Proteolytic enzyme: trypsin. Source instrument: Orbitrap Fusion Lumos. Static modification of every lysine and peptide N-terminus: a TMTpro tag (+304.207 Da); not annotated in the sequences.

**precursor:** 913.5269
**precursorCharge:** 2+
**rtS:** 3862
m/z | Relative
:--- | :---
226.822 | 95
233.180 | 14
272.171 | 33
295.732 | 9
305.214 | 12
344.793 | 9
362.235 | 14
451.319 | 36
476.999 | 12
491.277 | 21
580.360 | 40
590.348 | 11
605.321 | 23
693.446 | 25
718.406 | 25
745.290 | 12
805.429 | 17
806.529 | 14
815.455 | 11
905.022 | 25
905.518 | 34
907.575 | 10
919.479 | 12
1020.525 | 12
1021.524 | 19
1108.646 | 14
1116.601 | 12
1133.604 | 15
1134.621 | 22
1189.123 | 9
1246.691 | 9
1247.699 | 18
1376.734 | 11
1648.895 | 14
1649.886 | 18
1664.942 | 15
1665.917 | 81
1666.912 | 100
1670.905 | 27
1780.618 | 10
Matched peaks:
m/z 451.319: y1
m/z 580.360: y2
m/z 693.446: y3
m/z 806.529: y4
m/z 907.575: y5
m/z 1108.646: y7
m/z 362.235: b1
m/z 491.277: b2
m/z 605.321: b3
m/z 718.406: b4
m/z 805.429: b5
m/z 919.479: b6
m/z 1020.525: b7
m/z 1133.604: b8
m/z 1246.691: b9
m/z 905.022: precursor-NH3²⁺
m/z 305.214: whole tag
m/z 905.518: precursor-NH3²⁺ isotope
Likeliest peptide: GENLSNTLIEK [99%]
Formula: C67[13C]14H138N16[15N]4O26
Theoretical neutral mass: 1825.0442 Da
Mass error: -2.7 ppm
Bond coverage: 10 of 10
Precursor neutral mass: 1825.039 Da